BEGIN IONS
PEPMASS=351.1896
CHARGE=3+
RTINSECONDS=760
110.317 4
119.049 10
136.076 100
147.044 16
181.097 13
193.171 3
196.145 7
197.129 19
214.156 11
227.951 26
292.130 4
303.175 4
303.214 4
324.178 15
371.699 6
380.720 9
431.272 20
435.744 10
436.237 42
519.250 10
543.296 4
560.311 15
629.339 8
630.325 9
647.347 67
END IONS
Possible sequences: {"YQISEQRK": "confident, 99%"}
Modified residues: none
Calculated monoisotopic mass: 1050.5458 Da
Share of listed intensity explained: 70%
Bonds covered: 5 of 7
Order not fixed by the main ion series: Y1-Q2, R7-K8
Peak assignments: 136.08 -> Y immonium, 292.13 -> b2, 303.21 -> y2, 324.18 -> y5^2, 380.72 -> y6^2, 431.27 -> y3, 435.74 -> y7-H2O^2, 436.24 -> y7-NH3^2, 543.30 -> y4-NH3, 560.31 -> y4, 629.34 -> y5-H2O, 630.33 -> y5-NH3, 647.35 -> y5

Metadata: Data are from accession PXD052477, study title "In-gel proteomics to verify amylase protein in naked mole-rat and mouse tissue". Species listed for the study: Mus musculus and Heterocephalus glaber. The sample: extract: in-gel tryptic digest. Protein cleavage by trypsin. The peptide ions were fragmented by HCD; the mass spectrometer was Orbitrap Exploris 480.